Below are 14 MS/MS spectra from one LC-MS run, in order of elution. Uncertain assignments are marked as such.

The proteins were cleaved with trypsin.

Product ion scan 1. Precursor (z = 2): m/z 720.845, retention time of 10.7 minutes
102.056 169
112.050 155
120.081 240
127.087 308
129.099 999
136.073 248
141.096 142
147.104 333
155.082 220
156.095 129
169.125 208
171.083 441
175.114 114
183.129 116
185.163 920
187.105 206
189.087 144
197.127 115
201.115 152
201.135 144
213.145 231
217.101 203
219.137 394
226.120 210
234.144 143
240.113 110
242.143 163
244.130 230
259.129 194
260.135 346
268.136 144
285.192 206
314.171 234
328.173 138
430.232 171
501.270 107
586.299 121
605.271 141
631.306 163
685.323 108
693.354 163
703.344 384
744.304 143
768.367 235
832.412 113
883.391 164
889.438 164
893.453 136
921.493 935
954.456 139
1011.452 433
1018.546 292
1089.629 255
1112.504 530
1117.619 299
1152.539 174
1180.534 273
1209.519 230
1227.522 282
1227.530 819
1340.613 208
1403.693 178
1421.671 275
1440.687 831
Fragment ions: 234.144 y(2) +SK, 631.306 y(5) +FSY, 768.367 y(6) +H, 883.391 y(7) +D, 1011.452 y(9) +GA, 1112.504 y(10) +T, 1227.530 y(11) +D, 1340.613 y(12) +I, 1209.519 y(11)-H2O, 605.271 y(11)-H2O 2+, 185.163 a(2), 120.081 immonium F, 136.073 immonium Y
Ranked matches:
1. VIDTGADHFSYSK picked at isotope +1 | very high
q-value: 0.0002 | Observed mass: 1439.675 Da (M+1 peak)

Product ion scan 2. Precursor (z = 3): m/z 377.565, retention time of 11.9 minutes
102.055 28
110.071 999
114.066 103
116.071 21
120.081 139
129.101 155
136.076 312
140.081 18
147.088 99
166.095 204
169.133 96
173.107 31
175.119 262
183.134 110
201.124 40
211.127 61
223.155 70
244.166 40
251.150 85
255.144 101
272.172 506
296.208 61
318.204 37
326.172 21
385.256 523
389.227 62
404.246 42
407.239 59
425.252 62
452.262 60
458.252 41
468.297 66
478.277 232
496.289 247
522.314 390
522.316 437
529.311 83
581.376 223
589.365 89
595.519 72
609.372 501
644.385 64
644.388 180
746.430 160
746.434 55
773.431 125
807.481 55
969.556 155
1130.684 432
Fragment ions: 175.119 y(1) +R, 272.172 y(2) +P, 385.256 y(3) +L, 522.314 y(4) +H, 318.204 y(5) 2+ +L, 296.208 b(2) +(+26)-RI, 425.252 b(3) +E, 496.289 b(4) +A, 609.372 b(5) +L, 746.430 b(6) +H, 255.144 y(2)-NH3, 407.239 b(3)-H2O, 478.277 b(4)-H2O, 468.297 a(4), 581.376 a(5), 1130.684 precursor, 223.155 int LH-CO, 251.150 int LH, 102.055 immonium E, 110.071 immonium H
Ranked matches:
1. (+26)-RIEALHLPR | moderate
Observed mass: 1129.673 Da

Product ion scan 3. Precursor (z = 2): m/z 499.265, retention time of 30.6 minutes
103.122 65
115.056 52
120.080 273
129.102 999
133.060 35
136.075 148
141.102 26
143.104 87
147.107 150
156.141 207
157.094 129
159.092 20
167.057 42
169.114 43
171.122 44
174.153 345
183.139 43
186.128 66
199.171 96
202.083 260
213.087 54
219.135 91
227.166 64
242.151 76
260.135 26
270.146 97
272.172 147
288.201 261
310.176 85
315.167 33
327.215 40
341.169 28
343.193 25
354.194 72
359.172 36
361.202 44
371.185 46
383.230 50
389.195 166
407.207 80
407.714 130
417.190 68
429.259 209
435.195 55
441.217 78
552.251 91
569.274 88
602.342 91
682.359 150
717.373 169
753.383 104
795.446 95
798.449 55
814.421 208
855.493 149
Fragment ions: 310.176 y(2) +YK, 441.217 y(3) +M, 569.274 y(4) +Q, 682.359 y(5) +L, 795.446 y(6) +L, 202.083 b(2) +SN, 315.167 b(3) +L, 129.102 y(1)-H2O, 552.251 y(4)-NH3, 136.075 immonium Y
Ranked matches:
1. SNLLQMYK picked at isotope +1 | very high
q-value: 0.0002 | Observed mass: 996.515 Da (M+1 peak)

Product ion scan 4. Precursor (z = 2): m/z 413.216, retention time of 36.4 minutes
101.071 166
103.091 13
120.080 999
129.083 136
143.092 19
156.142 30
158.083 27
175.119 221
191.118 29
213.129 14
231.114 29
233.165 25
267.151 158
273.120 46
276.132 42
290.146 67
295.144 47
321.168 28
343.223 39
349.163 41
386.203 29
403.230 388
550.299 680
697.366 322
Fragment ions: 175.119 y(1) +R, 290.146 y(2) +D, 403.230 y(3) +L, 550.299 y(4) +F, 697.366 y(5) +F, 276.132 b(3) +GAF, 273.120 y(2)-NH3, 386.203 y(3)-NH3, 101.071 a(2), 267.151 int FF-CO, 295.144 int FF, 120.080 immonium F
Ranked matches:
1. GAFFLDR | very high
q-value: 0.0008 | Observed mass: 824.417 Da

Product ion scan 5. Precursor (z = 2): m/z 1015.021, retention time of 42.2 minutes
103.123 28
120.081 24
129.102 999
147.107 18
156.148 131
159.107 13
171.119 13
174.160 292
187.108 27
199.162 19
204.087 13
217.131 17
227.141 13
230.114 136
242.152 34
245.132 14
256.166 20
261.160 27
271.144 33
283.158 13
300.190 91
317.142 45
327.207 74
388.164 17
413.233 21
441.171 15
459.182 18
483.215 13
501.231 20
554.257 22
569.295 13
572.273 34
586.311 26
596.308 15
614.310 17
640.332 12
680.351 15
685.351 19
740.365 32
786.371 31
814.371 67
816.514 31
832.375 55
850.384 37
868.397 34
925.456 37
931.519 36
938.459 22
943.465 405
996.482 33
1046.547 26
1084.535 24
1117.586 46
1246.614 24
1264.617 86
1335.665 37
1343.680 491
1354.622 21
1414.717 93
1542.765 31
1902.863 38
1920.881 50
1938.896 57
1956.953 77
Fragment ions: 931.519 y(9), 1046.547 y(10) +D, 1117.586 y(11) +A, 1246.614 y(12) +E, 1343.680 y(13) +P, 1414.717 y(14) +A, 1542.765 y(16) +GA, 614.310 b(7), 685.351 b(8) +A, 596.308 b(7)-H2O
Ranked matches:
1. LLDGSGAAPEADDATATAILR picked at isotope +1 | high
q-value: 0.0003 | Observed mass: 2028.027 Da (M+1 peak)

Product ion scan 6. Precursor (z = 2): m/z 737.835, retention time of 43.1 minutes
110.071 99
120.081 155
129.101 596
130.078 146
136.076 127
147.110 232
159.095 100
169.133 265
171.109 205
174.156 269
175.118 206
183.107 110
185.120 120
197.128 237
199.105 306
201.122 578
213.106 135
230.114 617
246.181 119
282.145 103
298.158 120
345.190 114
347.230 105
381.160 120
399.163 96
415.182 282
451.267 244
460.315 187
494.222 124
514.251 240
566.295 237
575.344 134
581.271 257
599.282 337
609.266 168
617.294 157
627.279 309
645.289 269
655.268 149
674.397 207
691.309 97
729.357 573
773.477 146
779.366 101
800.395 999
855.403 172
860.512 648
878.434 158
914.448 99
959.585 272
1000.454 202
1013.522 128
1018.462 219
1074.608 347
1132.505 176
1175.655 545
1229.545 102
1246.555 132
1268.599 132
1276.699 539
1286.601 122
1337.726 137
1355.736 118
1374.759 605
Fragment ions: 175.118 y(1) +R, 451.267 y(3) +YL, 566.295 y(4) +D, 729.357 y(5) +Y, 800.395 y(6) +A, 1018.462 y(7) +W(diox), 1132.505 y(8) +N, 1246.555 y(9) +N, 1000.454 y(7)-H2O, 201.122 a(2), 136.076 immonium Y
Ranked matches:
1. DLNNW(diox)AYDYLR | high
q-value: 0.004 | Observed mass: 1473.655 Da

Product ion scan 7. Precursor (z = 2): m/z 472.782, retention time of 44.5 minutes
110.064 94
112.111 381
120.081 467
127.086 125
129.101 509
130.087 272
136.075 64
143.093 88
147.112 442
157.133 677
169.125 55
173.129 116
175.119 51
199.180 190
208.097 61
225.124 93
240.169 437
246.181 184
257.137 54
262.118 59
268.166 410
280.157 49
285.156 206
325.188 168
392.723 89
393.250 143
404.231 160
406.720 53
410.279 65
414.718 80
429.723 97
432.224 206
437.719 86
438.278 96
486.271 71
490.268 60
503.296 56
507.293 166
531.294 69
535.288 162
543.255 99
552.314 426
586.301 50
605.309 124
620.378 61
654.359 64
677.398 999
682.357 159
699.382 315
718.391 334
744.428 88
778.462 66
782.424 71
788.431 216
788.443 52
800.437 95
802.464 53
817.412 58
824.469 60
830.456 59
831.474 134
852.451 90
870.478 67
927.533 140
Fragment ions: 147.112 y(1) +K, 246.181 y(2) +V, 393.250 y(3) +F, 507.293 y(4) +N, 620.378 y(5) +L, 677.398 y(6) +G, 268.166 b(2) +(+26)-LQ, 325.188 b(3) +G, 552.314 b(5) +LN, 699.382 b(6) +F, 129.101 y(1)-H2O, 130.087 y(1)-NH3, 490.268 y(4)-NH3, 788.431 y(7)-NH3, 535.288 b(5)-NH3, 682.357 b(6)-NH3, 112.111 a(1), 240.169 a(2), 262.118 int NF, 285.156 int GLN, 432.224 int GLNF, 120.081 immonium F
Ranked matches:
1. (+26)-LQGLNFVK | high
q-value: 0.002 | Observed mass: 943.549 Da

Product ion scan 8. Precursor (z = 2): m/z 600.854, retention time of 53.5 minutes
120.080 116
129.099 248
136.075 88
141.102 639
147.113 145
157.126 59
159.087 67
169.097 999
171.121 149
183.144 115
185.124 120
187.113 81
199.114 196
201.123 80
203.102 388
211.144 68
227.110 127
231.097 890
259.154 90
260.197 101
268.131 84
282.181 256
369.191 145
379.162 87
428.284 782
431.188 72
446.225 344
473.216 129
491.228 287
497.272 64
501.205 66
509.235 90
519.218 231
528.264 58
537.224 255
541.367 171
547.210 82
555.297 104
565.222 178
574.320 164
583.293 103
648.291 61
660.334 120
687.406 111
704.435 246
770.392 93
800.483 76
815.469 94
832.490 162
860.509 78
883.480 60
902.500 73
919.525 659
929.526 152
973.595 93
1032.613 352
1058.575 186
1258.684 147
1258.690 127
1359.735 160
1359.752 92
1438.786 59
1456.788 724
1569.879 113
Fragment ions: 147.113 y(1) +K, 260.197 y(2) +L, 428.284 y(4) +PA, 541.367 y(5) +L, 704.435 y(6) +Y, 832.490 y(7) +Q, 919.525 y(8) +S, 1032.613 y(9) +L, 169.097 b(2) +(+26)-AA, 282.181 b(3) +L, 497.272 b(5) +SQ, 660.334 b(6) +Y, 687.406 y(6)-NH3, 815.469 y(7)-NH3, 902.500 y(8)-NH3, 141.102 a(2), 201.123 int LS, 211.144 int LP, 379.162 int SQY, 136.075 immonium Y
Ranked matches:
1. (+26)-AALSQYLPALK | high
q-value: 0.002 | Observed mass: 1199.693 Da

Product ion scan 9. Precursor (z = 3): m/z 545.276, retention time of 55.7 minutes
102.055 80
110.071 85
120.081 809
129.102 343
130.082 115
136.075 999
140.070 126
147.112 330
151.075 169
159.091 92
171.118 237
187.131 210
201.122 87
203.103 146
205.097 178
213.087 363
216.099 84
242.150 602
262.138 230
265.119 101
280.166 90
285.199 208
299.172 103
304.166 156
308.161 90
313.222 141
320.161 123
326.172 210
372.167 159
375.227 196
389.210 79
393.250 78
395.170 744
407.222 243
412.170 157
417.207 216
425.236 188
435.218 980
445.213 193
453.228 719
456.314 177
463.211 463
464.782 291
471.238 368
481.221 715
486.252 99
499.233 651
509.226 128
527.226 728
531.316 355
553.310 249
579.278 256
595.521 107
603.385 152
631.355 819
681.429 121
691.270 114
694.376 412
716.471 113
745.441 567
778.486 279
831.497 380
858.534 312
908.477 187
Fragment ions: 147.112 y(1) +K, 262.138 y(2) +D, 375.227 y(3) +I, 531.316 y(5) +GV, 694.376 y(6) +Y, 908.477 y(8) +DV, 265.119 b(2) +YT, 579.278 b(5) +TNV, 129.102 y(1)-H2O, 320.161 int VYG, 120.081 immonium F, 136.075 immonium Y
Ranked matches:
1. YTTNVFDVYGVIDK | high
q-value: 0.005 | Observed mass: 1632.806 Da

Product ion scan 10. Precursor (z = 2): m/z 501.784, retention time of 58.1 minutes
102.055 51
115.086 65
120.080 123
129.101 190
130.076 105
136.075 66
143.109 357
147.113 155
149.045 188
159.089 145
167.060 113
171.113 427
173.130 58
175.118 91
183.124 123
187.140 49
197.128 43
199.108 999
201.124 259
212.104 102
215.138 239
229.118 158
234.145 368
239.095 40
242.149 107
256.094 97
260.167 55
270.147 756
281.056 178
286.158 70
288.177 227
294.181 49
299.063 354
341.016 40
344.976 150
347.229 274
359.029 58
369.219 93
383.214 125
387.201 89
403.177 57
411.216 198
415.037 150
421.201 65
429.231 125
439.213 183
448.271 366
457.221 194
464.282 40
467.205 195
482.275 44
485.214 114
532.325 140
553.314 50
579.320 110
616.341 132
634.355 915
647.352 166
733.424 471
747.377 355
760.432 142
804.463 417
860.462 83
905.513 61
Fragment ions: 147.113 y(1) +K, 234.145 y(2) +S, 347.229 y(3) +L, 634.355 y(5) +WT, 733.424 y(6) +V, 804.463 y(7) +A, 199.108 b(2) +(fo)-AV, 270.147 b(3) +A, 129.101 y(1)-H2O, 616.341 y(5)-H2O, 171.113 a(2), 242.149 a(3), 173.130 int LS-CO, 197.128 int TL-H2O, 201.124 int LS, 215.138 int TL, 286.158 int VW, 387.201 int VWT
Ranked matches:
1. (fo)-AVAVWTLSK | high
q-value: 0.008 | Observed mass: 1001.553 Da

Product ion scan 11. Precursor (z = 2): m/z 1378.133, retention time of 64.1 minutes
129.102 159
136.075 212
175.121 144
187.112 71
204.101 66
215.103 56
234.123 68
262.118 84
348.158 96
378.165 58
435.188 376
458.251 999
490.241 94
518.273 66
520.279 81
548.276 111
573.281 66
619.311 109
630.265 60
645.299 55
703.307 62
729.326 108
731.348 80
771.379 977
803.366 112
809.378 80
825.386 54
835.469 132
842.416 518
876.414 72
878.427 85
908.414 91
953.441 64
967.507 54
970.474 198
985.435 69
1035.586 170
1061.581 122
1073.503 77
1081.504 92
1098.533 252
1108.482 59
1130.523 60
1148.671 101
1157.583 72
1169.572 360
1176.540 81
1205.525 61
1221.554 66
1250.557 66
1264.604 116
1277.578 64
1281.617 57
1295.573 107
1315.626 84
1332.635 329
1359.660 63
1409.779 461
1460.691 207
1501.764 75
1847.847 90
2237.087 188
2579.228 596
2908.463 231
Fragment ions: 175.121 y(1) +R, 458.251 y(3) +PW, 573.281 y(4) +D, 771.379 y(6) +PT, 842.416 y(7) +A, 970.474 y(8) +Q, 1098.533 y(9) +Q, 1169.572 y(10) +A, 1332.635 y(11) +Y, 1460.691 y(12) +Q, 1847.847 y(15) +SNW, 215.103 b(2) +DV, 378.165 b(3) +Y, 435.188 b(4) +G, 548.276 b(5) +I, 619.311 b(6) +A, 908.414 b(8) +W(diox)A, 1295.573 b(11) +SNW, 825.386 y(7)-NH3, 953.441 y(8)-NH3, 1081.504 y(9)-NH3, 520.279 a(5), 136.075 immonium Y
Ranked matches:
1. DVYGIAW(diox)ASNWQYAQQAPTDPWR | high
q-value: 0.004 | Observed mass: 2754.251 Da

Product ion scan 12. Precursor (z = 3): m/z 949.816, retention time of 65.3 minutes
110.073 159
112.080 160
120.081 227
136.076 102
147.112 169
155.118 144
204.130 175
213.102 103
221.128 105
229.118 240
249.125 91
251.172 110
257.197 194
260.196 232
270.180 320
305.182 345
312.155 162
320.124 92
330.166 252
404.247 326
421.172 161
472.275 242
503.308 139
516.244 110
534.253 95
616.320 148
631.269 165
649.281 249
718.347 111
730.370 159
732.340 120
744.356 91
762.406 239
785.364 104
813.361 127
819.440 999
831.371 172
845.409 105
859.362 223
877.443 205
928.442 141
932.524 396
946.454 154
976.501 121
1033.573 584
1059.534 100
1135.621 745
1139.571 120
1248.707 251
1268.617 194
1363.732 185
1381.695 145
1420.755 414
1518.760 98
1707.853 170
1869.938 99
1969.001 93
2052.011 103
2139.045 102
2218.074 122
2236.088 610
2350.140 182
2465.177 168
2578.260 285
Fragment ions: 147.112 y(1) +K, 260.196 y(2) +I, 472.275 y(4) +PD, 616.320 y(6) +GS, 730.370 y(7) +N, 877.443 y(8) +F, 976.501 y(9) +V, 1139.571 y(10) +Y, 1268.617 y(11) +E, 1381.695 y(12) +L, 1518.760 y(13) +H, 2052.011 y(18), 2139.045 y(19) +S, 2236.088 y(20) +P, 2350.140 y(21) +N, 2465.177 y(22) +D, 2578.260 y(23) +L, 270.180 b(2) +IK(fo), 1059.534 b(18) 2+, 2218.074 y(20)-H2O, 312.155 int SLE-H2O, 330.166 int SLE, 110.073 immonium H, 120.081 immonium F, 136.076 immonium Y
Ranked matches:
1. IK(fo)LDNPSGSLEFHLEYVFNGSPDIK | high
Observed mass: 2846.426 Da

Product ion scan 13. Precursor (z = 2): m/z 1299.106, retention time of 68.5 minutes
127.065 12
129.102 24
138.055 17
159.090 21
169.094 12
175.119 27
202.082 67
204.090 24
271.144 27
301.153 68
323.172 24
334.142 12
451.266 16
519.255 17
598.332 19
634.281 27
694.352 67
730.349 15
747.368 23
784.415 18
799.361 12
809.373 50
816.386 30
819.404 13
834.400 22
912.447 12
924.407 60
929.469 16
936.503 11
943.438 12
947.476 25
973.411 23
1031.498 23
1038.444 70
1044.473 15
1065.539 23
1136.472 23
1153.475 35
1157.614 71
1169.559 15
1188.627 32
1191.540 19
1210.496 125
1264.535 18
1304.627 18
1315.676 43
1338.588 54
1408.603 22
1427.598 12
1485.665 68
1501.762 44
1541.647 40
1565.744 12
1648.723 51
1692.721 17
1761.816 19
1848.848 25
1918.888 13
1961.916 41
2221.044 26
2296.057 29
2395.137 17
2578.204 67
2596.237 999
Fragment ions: 175.119 y(1) +R, 451.266 y(3) +YL, 694.352 y(5) +NE, 809.373 y(6) +D, 924.407 y(7) +D, 1038.444 y(8) +N, 1153.475 y(9) +N(deam), 1210.496 y(10) +G, 1338.588 y(11) +K, 1485.665 y(12) +F, 1648.723 y(13) +Y, 1761.816 y(14) +L, 1848.848 y(15) +S, 1961.916 y(16) +L, 202.082 b(2) +SN, 301.153 b(3) +V, 519.255 b(5) +FA, 634.281 b(6) +D, 747.368 b(7) +L, 834.400 b(8) +S, 947.476 b(9) +L, 730.349 b(7)-NH3, 816.386 b(8)-H2O, 929.469 b(9)-H2O, 334.142 int FAD
Ranked matches:
1. SNVFADLSLYFKGN(deam)NDDNEYLR picked at isotope +2 | moderate
2. SNVFADLSLYFKGNN(deam)DDNEYLR picked at isotope +2 | very low
Observed mass: 2596.197 Da (M+2 peak)

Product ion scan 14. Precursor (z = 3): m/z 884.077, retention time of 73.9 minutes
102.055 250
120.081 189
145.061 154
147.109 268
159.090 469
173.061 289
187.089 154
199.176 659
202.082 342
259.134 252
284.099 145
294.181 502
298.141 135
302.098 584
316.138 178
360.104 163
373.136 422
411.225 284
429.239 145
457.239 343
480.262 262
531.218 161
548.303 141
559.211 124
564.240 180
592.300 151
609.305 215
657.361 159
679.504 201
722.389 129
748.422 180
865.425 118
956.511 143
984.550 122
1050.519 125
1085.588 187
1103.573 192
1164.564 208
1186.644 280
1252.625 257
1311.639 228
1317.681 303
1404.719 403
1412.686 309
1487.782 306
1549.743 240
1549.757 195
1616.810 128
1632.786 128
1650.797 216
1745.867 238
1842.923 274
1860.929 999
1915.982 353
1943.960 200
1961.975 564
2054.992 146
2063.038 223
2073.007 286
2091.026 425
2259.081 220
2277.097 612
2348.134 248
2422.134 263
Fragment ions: 294.181 y(2) +FK, 480.262 y(3) +W, 609.305 y(4) +E, 722.389 y(5) +I, 1050.519 y(8) +AEQ, 1164.564 y(9) +N, 1311.639 y(10) +F, 1412.686 y(11) +T, 1549.743 y(12) +H, 102.055 a(1), 120.081 immonium F, 159.090 immonium W
Ranked matches:
1. EGEAWETPLSHTFNAEQIEWFK picked at isotope +1 | high
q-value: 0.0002 | Observed mass: 2649.209 Da (M+1 peak)